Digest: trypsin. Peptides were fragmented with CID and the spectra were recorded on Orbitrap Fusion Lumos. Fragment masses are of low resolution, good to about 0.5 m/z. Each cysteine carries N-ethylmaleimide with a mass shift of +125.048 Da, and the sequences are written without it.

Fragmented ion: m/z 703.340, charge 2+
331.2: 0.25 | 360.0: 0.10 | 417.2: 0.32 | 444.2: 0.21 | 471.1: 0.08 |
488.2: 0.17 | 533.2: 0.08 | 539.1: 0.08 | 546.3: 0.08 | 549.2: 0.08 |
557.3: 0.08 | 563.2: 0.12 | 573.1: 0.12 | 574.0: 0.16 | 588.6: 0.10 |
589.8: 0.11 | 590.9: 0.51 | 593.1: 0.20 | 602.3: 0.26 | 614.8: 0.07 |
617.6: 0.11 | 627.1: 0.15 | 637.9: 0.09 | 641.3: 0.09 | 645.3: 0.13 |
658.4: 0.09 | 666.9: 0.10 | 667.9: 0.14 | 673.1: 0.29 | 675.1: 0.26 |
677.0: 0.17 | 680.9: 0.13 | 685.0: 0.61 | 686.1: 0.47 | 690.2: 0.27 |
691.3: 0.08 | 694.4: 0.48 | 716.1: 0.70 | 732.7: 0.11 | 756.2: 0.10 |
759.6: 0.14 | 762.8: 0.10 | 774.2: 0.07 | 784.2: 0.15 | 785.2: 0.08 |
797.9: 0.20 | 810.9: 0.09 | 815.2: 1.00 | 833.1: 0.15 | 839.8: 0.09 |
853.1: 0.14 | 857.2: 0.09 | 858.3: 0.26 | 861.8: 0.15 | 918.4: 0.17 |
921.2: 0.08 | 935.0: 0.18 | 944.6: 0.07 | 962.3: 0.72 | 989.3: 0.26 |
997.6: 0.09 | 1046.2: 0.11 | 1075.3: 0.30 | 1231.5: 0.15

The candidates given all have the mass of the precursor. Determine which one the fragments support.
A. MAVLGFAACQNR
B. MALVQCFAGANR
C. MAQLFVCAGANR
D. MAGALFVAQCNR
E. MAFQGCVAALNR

C

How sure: almost certain, 99%
Fragment annotation: [(331.2, "b3"), (360.0, "y3"), (417.2, "y4"), (444.2, "b4"), (471.1, "y5-NH3"), (488.2, "y5"), (563.2, "a5"), (573.1, "b5-H2O"), (574.0, "b5-NH3"), (590.9, "b5"), (602.3, "y10²⁺"), (637.9, "y11²⁺"), (673.1, "b6-NH3"), (690.2, "b6"), (691.3, "b6 13C"), (694.4, "precursor-H2O²⁺"), (716.1, "y6"), (815.2, "y7"), (918.4, "b7"), (962.3, "y8"), (989.3, "b8"), (1046.2, "b9"), (1075.3, "y9"), (1231.5, "b11")]